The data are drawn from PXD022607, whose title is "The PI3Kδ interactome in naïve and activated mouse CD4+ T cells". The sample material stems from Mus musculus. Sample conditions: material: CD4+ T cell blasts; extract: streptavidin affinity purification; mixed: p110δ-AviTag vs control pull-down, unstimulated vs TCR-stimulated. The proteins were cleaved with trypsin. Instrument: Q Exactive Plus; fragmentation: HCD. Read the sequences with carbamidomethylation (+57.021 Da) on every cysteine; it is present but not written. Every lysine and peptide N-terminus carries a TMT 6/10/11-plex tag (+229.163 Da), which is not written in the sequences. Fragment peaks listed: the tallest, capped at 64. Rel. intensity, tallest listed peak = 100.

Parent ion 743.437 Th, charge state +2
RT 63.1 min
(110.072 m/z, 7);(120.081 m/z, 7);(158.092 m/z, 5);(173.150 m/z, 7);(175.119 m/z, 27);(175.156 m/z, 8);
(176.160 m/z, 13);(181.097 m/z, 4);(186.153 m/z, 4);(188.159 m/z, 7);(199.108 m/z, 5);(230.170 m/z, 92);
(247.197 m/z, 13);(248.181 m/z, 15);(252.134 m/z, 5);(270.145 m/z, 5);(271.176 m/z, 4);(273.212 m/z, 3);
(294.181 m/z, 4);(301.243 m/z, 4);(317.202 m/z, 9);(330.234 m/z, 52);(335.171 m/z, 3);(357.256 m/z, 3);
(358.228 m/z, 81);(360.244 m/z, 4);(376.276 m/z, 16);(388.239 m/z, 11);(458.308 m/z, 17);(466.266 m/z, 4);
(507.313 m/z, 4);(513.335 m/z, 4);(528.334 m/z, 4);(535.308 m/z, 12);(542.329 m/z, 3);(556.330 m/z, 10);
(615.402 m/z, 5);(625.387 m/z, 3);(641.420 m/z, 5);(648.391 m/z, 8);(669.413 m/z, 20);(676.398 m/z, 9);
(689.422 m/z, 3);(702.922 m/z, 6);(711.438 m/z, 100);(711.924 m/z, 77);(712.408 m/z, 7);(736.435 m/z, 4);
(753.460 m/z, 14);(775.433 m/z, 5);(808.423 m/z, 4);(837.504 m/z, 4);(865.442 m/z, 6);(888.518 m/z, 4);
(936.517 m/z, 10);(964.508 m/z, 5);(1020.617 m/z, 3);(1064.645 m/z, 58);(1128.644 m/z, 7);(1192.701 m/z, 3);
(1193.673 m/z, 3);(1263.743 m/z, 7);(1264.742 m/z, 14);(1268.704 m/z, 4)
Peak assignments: y_1 (175.119), y_10 (1128.644), b_1 (358.228), b_3 (556.330), b_4 (669.413), b_6 (837.504), y_1-NH3 (158.092), y_2-NH3 (271.176), y_7-CH4SO (753.460), y_10-CH4SO (1064.645), a_1 (330.234), a_3 (528.334), a_4 (641.420), parent-CH4SO^2+ (711.438), int PAT-H2O (252.134), int PAT (270.145), tag ion (230.170)
Possible peptides:
1. QPTLPATM[+15.9949]LIR (near certain, 98%)
Formula: C63[13C]4H117N16[15N]O18S
Calculated monoisotopic mass: 1484.8588 Da
Share of listed intensity explained: 56%
Bond coverage: 5 of 10
Protein's organism: Mus musculus
Measured neutral mass: 1484.859 Da